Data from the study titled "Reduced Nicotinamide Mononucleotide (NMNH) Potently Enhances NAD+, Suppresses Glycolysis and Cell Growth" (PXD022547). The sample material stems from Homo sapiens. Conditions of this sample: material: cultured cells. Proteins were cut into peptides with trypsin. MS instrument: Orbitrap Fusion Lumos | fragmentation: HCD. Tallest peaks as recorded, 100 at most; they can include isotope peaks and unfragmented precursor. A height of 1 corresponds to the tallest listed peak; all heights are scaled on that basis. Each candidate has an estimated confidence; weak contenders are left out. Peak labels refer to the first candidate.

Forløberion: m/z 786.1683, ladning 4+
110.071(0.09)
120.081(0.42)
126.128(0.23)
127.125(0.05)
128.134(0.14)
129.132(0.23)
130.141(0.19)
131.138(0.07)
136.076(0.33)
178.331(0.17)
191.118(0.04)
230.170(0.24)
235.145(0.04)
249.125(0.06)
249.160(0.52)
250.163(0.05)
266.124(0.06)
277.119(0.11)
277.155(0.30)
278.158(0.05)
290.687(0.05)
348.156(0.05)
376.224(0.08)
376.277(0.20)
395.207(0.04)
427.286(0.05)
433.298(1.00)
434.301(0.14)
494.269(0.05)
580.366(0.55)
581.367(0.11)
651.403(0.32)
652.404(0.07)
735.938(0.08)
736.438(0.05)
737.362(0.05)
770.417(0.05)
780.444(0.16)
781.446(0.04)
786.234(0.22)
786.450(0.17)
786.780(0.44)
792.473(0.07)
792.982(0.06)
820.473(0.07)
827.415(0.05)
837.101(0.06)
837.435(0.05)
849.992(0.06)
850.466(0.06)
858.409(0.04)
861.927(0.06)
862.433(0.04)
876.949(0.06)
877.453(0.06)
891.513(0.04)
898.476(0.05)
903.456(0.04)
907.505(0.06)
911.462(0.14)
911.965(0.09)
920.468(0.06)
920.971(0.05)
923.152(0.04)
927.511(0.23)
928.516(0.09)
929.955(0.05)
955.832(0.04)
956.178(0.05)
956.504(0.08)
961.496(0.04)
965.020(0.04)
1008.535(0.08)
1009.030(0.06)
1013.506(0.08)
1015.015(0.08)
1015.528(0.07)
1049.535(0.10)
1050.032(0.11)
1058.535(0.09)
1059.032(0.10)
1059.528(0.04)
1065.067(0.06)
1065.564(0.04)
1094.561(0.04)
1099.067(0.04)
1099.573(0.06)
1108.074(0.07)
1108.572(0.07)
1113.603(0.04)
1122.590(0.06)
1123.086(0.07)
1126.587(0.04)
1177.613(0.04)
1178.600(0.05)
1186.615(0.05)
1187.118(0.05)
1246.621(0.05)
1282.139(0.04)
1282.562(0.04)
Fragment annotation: 376.28 (y1), 433.30 (y2), 580.37 (y3), 290.69 (y3++), 651.40 (y4), 780.44 (y5), 927.51 (y6), 1113.60 (y8), 735.94 (y9++), 792.47 (y10++), 849.99 (y11++), 907.51 (y12++), 965.02 (y13++), 1008.54 (y14++), 1065.07 (y15++), 1122.59 (y16++), 1186.62 (y17++), 837.10 (y18+++), 955.83 (y22+++), 277.16 (b2), 376.22 (b3), 770.42 (b7), 898.48 (b8), 1013.51 (b9), 1126.59 (b10), 1015.02 (b16++), 1058.54 (b17++), 1108.07 (b18++), 1177.61 (y17-H2O++), 1246.62 (y18-NH3++), 1049.54 (b17-H2O++), 1099.07 (b18-H2O++), 249.16 (a2), 249.13 (internal-FE-CO), 266.12 (internal-HQ), 277.12 (internal-FE), 348.16 (internal-FEA), 110.07 (immonium H), 120.08 (immonium F), 136.08 (immonium Y), 230.17 (intact tag), 126.13 (tag reporter), 127.13 (tag reporter), 128.13 (tag reporter), 129.13 (tag reporter), 130.14 (tag reporter), 131.14 (tag reporter), 250.16 (a2 iso1), 278.16 (b2 iso1), 434.30 (y2 iso1), 581.37 (y3 iso1), 652.40 (y4 iso1), 736.44 (y9++ iso1), 781.45 (y5 iso1), 837.44 (y18+++ iso1), 928.52 (y6 iso1), 1009.03 (y14++ iso1), 1050.03 (b17-H2O++ iso1), 1059.03 (b17++ iso1), 1059.53 (b17++ iso2), 1065.56 (y15++ iso1), 1099.57 (b18-H2O++ iso1), 1108.57 (b18++ iso1), 1123.09 (y16++ iso1), 1187.12 (y17++ iso1)
Candidate sequences:
* IYVASVHQDLSDDDIK[+229.1629]SVFEAFGK[+229.1629] | 0.99
Theoretical neutral mass: 3140.6436 Da
Error: +0.2 ppm
From protein: Poly(U)-binding-splicing factor PUF60 (PUF60, Q9UHX1)
Observed mass: 3140.644 Da